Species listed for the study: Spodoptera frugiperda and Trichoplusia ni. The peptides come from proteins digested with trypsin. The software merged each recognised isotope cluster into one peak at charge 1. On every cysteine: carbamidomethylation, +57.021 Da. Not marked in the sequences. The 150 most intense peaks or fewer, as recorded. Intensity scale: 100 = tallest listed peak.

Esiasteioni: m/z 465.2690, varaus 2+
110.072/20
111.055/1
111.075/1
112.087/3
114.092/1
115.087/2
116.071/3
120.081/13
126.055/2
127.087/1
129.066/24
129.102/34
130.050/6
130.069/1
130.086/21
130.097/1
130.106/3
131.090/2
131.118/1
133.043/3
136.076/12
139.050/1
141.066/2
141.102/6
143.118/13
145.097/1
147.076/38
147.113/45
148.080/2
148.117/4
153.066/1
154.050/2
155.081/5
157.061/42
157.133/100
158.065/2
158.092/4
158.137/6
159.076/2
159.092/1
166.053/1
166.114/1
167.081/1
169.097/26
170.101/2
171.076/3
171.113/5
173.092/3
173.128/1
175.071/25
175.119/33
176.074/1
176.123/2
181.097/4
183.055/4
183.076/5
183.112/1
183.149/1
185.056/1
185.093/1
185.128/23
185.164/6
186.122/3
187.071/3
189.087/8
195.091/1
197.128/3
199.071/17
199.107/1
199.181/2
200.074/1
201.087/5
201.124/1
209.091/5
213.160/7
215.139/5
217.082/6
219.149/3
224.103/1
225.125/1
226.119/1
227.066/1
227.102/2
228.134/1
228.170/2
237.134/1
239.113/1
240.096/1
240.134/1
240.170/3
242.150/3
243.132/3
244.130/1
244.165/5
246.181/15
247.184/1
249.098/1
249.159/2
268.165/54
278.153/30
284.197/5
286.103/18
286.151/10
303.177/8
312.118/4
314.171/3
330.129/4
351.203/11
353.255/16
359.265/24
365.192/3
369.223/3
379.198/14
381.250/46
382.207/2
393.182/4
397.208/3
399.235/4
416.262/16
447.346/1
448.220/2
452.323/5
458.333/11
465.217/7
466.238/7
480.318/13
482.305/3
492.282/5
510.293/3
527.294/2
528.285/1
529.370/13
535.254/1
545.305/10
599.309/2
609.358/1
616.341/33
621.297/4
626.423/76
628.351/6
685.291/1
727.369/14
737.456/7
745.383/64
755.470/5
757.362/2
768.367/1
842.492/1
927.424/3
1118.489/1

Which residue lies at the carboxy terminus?
Residue: lysine (K).

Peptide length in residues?
It has 9 residues.

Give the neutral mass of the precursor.
The neutral mass is 928.523 Da, from (m/z − 1.00728) × 2.

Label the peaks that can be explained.
y1 +K = 147.113, y2 +V = 246.181, y3 +L = 359.265, y4 +V = 458.333, y5 +A = 529.370, y6 +P = 626.423, y7 +E = 755.470, y8 +S = 842.492, b2 +SS = 175.071, y1-H2O = 129.102, y1-NH3 = 130.086, y2-H2O = 228.170, y7-H2O = 737.456, b2-H2O = 157.061, b3-H2O = 286.103, a2 = 147.076, internal-PAV = 268.165, internal-AVL = 284.197, internal-PAVL = 381.250, internal-EPAV = 397.208, internal-PAVLV = 480.318, y1-NH3 iso1 = 131.090, a2 iso1 = 148.080, y1 iso1 = 148.117, b2-H2O iso1 = 158.065, b2 iso1 = 176.074, y2 iso1 = 247.184

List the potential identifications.
SSEPAVLVK
Reliability: very high
Lower-ranked matches: -